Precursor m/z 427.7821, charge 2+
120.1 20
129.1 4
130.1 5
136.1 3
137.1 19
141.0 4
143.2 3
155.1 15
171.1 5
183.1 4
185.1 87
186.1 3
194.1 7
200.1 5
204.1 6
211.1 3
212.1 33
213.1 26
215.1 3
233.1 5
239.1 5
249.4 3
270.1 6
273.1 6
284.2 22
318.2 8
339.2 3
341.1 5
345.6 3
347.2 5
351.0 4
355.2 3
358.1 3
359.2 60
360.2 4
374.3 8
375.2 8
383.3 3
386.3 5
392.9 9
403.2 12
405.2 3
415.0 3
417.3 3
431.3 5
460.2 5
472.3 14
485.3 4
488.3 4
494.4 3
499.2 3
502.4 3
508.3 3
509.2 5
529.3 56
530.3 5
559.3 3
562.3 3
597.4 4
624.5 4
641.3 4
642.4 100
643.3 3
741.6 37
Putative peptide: IVIGLFGK(+8)
Chance of being right: 99%
Monoisotopic mass: 853.5517 Da; Intensity explained: 68%; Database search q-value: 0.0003; Protein match: Peptidyl-prolyl cis-trans isomerase C (PPIC, P45877); Location: 54-61; Residues the ladder does not order: none
Peak labels: 120.1 (immonium F); 137.1 (y1-H2O+); 155.1 (y1+); 185.1 (a2+); 194.1 (y2-H2O+); 212.1 (y2+); 213.1 (b2+); 359.2 (y3+); 360.2 (y3+ isotope); 383.3 (b4+); 472.3 (y4+); 529.3 (y5+); 530.3 (y5+ isotope); 642.4 (y6+); 741.6 (y7+)

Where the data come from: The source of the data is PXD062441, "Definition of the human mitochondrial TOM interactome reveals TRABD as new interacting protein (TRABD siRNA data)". Sample source (organism): Homo sapiens. Sample details: strain: HEK293 Flp-In T-REx; material: whole cell lysate; medium: SILAC DMEM high glucose with 10% dialyzed FBS; time: 72 h after siRNA transfection; silac mix: TRABD siRNA versus non-targeting siRNA. Cleaved with trypsin. Fragmentation by HCD; spectra measured on Orbitrap Ascend. Fragment masses are of low resolution, good to about 0.5 m/z.